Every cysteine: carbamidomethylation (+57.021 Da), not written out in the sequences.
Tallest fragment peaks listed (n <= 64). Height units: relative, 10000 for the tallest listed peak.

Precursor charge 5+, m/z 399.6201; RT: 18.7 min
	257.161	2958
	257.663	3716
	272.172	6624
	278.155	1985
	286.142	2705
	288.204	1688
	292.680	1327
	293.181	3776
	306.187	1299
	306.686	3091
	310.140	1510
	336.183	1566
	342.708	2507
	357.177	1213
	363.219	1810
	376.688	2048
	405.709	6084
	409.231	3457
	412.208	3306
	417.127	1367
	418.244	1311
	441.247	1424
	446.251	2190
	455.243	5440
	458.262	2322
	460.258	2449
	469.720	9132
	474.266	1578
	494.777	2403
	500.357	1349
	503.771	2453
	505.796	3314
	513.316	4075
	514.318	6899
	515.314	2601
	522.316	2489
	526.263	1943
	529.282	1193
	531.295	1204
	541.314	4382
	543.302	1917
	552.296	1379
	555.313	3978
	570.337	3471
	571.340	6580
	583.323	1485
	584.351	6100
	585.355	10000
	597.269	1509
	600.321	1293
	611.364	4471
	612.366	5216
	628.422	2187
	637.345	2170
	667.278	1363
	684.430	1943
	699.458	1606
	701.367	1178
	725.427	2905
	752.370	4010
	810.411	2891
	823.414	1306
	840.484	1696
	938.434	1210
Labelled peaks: y4 (458.262), y5 +P (555.313), y9²⁺ (446.251), y10²⁺ +P (494.777), y11²⁺ +P (543.302), b8 (810.411), b8²⁺ (405.709), b9²⁺ +V (455.243), b10²⁺ +P (503.771), b10³⁺ (336.183), b11²⁺ +P (552.296)
Putative IDs:
* KHASLTGDVPPPPAAPPDVK (0.90)
Monoisotopic mass: 1993.0633 Da
Precursor error: +0.4 ppm
Intensity explained: 18%
Bond coverage: 6 of 19
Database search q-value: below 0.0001
From protein: Uncharacterized protein (MXAN_2454, Q1D9J9)
Position in protein: 151-170
Organism: Myxococcus xanthus
Precursor neutral mass: 1993.064 Da
Apparently also in the isolation window: FIDADDLHPR [z=3] - y2 (272.172), y3 (409.231), y4 (522.316), y5 (637.345), y6 (752.370), y8 (938.434)

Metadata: Species: Myxococcus xanthus DK 1622. The sample: strain: DK1622 background; material: cells. The proteins had been digested by trypsin. Spectra were acquired by HCD fragmentation; the instrument was Orbitrap Exploris 480.